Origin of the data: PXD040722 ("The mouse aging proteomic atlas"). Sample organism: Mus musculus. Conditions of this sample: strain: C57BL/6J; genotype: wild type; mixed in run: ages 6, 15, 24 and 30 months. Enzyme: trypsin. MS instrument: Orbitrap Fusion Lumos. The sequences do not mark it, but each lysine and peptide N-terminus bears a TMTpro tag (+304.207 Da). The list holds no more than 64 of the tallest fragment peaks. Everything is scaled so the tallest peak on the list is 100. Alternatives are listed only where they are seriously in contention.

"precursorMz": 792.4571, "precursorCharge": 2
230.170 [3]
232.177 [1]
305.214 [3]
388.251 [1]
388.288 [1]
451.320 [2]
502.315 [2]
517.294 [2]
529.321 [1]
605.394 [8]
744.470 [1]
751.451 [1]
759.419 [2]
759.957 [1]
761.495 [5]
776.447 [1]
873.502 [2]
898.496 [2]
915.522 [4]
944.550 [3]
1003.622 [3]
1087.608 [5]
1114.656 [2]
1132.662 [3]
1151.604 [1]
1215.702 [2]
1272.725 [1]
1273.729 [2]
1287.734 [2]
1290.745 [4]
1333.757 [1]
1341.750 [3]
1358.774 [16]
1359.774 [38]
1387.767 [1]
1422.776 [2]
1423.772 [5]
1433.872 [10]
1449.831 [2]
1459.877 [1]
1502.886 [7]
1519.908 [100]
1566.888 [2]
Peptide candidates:
  M(+15.99)ELERPGK (good)
Chemical formula: C56[13C]14H120N14[15N]4O20S; Calculated monoisotopic mass: 1582.8998 Da; Bond coverage: 5 of 7; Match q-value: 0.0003; Observed mass: 1582.900 Da; Order taken from the database: L3-E4, P6-G7
Interpreted peaks:
451.32,y(1)
605.39,y(3)
761.50,y(4)
1003.62,y(6)
502.32,y(6)(2+)
1132.66,y(7)
744.47,y(4)-NH3
1114.66,y(7)-H2O
517.29,b(2)-CH4SO
759.42,b(4)-CH4SO
915.52,b(5)-CH4SO
305.21,cleaved tag